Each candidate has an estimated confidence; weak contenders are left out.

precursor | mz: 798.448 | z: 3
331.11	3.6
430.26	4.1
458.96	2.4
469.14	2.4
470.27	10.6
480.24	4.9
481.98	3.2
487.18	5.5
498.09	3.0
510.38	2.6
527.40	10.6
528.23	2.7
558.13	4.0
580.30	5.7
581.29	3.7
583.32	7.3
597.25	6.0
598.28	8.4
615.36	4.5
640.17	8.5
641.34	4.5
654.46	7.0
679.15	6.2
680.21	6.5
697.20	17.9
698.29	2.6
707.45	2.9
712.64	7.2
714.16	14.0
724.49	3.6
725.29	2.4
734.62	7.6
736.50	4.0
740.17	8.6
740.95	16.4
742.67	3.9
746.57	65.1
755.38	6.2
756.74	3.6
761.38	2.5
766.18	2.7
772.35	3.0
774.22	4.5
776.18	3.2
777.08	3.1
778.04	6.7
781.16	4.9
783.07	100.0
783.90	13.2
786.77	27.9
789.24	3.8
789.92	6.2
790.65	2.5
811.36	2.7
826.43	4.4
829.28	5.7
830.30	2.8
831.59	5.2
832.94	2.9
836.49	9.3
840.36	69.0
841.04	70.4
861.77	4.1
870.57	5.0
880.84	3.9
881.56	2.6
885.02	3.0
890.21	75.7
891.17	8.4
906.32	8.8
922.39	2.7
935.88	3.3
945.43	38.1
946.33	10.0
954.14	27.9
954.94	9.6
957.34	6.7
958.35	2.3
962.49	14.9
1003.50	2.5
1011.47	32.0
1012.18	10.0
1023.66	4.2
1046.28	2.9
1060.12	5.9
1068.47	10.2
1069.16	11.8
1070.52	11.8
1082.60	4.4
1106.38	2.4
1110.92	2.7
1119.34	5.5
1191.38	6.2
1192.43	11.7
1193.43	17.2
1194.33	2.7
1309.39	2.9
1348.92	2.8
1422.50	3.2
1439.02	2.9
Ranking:
1. GVTNDQVDPSVDVLKATALPLLK 99%
Calculated mass: 2392.3213 Da; Explained intensity: 48%; Species: Homo sapiens
Labelled peaks: 470.27 y4 | 487.18 b5 | 583.32 y5 | 598.28 b6-NH3 | 654.46 y6 | 697.20 b7-NH3 | 698.29 b7-NH3 isotope | 714.16 b7 | 746.57 y21^3+ | 755.38 y7 | 783.07 y15^2+ | 826.43 y8 | 829.28 b8 | 830.30 b8 isotope | 840.36 y16^2+ | 890.21 y17^2+ | 906.32 b18^2+ | 954.14 y18^2+ | 962.49 b19^2+ | 1011.47 y19^2+ or b20^2+ | 1068.47 y20^2+

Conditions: The sample was taken from Homo sapiens. Conditions of this sample: material: cultured cells; health: colorectal cancer; mixed cell lines: SW480 (non-metastatic) and SW620 (metastatic). Cleavage enzyme: trypsin. MS instrument: LTQ Orbitrap Velos. Fragment tolerance: 0.5 m/z.